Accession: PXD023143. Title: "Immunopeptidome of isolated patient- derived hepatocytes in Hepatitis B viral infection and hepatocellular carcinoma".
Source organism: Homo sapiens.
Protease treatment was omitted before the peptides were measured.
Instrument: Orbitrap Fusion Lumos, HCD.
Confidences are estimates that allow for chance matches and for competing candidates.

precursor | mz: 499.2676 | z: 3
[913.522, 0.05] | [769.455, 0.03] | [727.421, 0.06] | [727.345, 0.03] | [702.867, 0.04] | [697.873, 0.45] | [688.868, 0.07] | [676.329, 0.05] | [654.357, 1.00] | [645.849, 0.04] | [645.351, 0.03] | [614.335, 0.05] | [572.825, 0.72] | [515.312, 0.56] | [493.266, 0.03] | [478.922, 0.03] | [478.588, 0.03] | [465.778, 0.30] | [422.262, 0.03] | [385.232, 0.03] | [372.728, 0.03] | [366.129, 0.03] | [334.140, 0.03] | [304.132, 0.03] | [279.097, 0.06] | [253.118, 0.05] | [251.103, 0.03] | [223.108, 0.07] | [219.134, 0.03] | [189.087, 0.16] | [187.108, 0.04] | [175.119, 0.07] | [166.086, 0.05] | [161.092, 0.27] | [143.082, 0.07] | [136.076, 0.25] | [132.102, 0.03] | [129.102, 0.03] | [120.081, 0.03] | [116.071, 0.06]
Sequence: TSYDVSVLNSVRR (99%)
Modifications: none; Chemical formula: C63H106N20O22; Calculated monoisotopic mass: 1494.7791 Da; Mass error: +1.3 ppm; Bonds covered: 8 of 12; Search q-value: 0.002; Organism: Homo sapiens; Observed mass: 1494.781 Da; Order not fixed by the main ion series: L8-R12
Explained peaks:
136.076	immonium Y
161.092	a2
175.119	y1
187.108	int VS
189.087	b2
223.108	int SY-CO
251.103	int SY
279.097	int YD
334.140	b3-H2O
366.129	int SYD
372.728	y6^2+
422.262	y7^2+
465.778	y8^2+
493.266	prec-H2O^3+
515.312	y9^2+
572.825	y10^2+
614.335	y5-NH3
645.351	y11-H2O^2+
645.849	y11-NH3^2+
654.357	y11^2+
688.868	y12-H2O^2+
697.873	y12^2+
727.421	y6-NH3
913.522	y8-NH3